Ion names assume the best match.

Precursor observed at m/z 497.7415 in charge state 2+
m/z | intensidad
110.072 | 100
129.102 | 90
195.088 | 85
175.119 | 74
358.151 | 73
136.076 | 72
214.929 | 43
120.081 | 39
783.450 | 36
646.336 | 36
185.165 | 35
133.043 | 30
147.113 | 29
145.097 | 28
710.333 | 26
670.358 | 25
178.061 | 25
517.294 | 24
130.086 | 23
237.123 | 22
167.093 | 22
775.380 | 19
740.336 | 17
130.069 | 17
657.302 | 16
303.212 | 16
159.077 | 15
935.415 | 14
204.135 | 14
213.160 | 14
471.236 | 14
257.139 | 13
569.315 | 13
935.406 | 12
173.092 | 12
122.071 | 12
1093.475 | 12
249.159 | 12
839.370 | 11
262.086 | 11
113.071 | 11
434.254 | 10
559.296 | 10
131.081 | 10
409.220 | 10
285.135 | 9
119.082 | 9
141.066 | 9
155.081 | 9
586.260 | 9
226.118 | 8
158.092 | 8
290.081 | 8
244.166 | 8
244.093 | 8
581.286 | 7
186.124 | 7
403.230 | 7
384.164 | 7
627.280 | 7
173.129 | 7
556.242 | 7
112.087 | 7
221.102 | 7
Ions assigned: 175.119 is y1 | 409.220 is y3 | 285.135 is b2 | 471.236 is b4 | 586.260 is b5 | 657.302 is b6 | 158.092 is y1-NH3 | 257.139 is a2 | 110.072 is imm(H) | 112.087 is imm(R-NH3) | 120.081 is imm(F) | 136.076 is imm(Y)
Top hit: HFSVDAYR, probability 0.60
Neutral mass: 993.468 Da

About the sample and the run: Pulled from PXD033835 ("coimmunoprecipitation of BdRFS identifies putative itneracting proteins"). The sample was obtained from Brachypodium distachyon. Conditions of this sample: material: leaf; health: healthy; extract: co-immunoprecipitation eluate, in-gel trypsin digest. The digest was prepared with trypsin. Run on Q Exactive HF. These are deconvoluted peaks, so an ion of higher charge, the precursor included, can appear at its 1+ m/z.